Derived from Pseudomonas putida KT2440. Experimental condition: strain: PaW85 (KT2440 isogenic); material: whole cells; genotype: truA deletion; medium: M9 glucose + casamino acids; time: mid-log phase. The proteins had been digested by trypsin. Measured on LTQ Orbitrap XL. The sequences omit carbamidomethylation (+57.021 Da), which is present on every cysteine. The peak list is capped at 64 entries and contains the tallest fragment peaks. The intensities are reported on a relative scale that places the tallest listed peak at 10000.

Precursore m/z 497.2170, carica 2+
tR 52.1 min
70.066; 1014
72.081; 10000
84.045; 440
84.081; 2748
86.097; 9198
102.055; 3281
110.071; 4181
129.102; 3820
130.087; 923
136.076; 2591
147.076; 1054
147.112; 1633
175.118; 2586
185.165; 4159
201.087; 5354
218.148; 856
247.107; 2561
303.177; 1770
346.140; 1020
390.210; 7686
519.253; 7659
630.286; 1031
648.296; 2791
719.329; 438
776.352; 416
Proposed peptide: [-17.0265]-QYAEESGAR - almost certain, 99%
Modified residues: cyclisation to pyroglutamate on the N-terminus
Mass error: -0.5 ppm
Intensity explained: 43%
Bond coverage: 6 of 8
Organism: Pseudomonas putida
Order not shown by the fragments: Q1-Y2, G7-A8
Fragment annotation: 390.210: y4 | 519.253: y5 | 102.055: immonium E | 648.296: y6 | 136.076: immonium Y | 175.118: y1 | 247.107: a2 | 303.177: y3 | 630.286: y6-H2O | 346.140: b3 | 84.045: a1 | 719.329: y7